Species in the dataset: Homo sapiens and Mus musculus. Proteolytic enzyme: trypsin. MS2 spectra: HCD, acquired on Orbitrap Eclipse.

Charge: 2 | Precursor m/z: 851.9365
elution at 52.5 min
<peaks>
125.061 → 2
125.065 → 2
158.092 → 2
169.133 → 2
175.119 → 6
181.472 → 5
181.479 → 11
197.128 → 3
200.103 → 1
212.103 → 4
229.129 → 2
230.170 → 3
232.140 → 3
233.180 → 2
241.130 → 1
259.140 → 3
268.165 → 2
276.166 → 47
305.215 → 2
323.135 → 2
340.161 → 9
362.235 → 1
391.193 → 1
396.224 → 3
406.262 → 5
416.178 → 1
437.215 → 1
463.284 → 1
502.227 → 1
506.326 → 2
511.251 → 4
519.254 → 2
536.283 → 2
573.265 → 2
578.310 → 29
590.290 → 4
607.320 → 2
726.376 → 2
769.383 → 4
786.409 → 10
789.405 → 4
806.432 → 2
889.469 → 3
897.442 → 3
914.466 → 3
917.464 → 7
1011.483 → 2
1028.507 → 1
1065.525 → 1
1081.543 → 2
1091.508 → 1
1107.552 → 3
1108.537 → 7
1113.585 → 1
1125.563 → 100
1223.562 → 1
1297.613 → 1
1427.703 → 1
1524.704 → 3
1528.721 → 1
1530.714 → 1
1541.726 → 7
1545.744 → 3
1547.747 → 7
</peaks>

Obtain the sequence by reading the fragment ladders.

With m/z 851.9365 and charge 2+, the precursor has a neutral mass of 1701.858 Da.

Beginning at water plus a proton (19.018), read the y ions from the C-terminus:
y1 175.119: +156.101 = R
y2 276.166: +101.047 = T
y3 391.193: +115.027 = D
y4 519.254: +128.061 = Q
y5 590.290: +71.036 = A
y7 786.409: +196.119 = a gap that fits P + V (order open)
y8 914.466: +128.057 = Q
y9 1028.507: +114.041 = N
y10 1125.563: +97.056 = P
y12 1297.613: +172.050 = a gap that fits D + G (order open)
The whole peptide (MH+) lies 405.25 above the last y ion, matching T with the terminal +304.21

Stepping through the b ions from the N-terminus, beginning from a proton (1.007):
b1 406.262: +405.255 = T with the terminal +304.21
b2 463.284: +57.022 = G
b3 578.310: +115.026 = D
b5 789.405: +211.095 = a gap that fits N + P (order open)
b6 917.464: +128.059 = Q
b8 1113.585: +196.121 = a gap that fits P + V (order open)
b(n) 1427.703: +314.118 = a gap that fits Q + W (order open)
How far from the last b ion to MH+ minus water? 257.15 = a gap that fits R + T (order open)

Together the steps give [TMTpro]-TGDPNQ[196.121 Da]AQDTR, with each open stretch written as its mass.

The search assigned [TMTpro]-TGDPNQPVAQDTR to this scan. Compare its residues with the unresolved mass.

- PV: calculated 196.121, observed 196.121
The whole peptide comes to 1701.861 Da, against 1701.858 measured.

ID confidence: 99%
Explained peaks: 1125.563 y10, 276.166 y2, 578.310 b3, 786.409 y7, 340.161 int. PNQ, 917.464 b6, 1108.537 y10-17, 175.119 y1, 406.262 b1, 769.383 y7-17, 590.290 y5, 789.405 b5, 212.103 int. PN, 511.251 int. PVAQD, 1107.552 y10-18, 259.140 y2-17, 396.224 int. QPVA, 889.469 a6, 897.442 y8-17, 197.128 int. PV, 914.466 y8, 158.092 y1-17, 519.254 y4, 169.133 int. PV-28, 305.215 intact tag, 607.320 int. PNQPVA, 536.283 int. PNQPV, 1011.483 y9-17, 268.165 int. PVA, 573.265 y5-17, 200.103 int. AQ, 1297.613 y12, 1427.703 b11, 1113.585 b8, 1223.562 y11-17, 391.193 y3, 502.227 y4-17, 437.215 int. PNQP, 416.178 int. AQDT, 1028.507 y9, 463.284 b2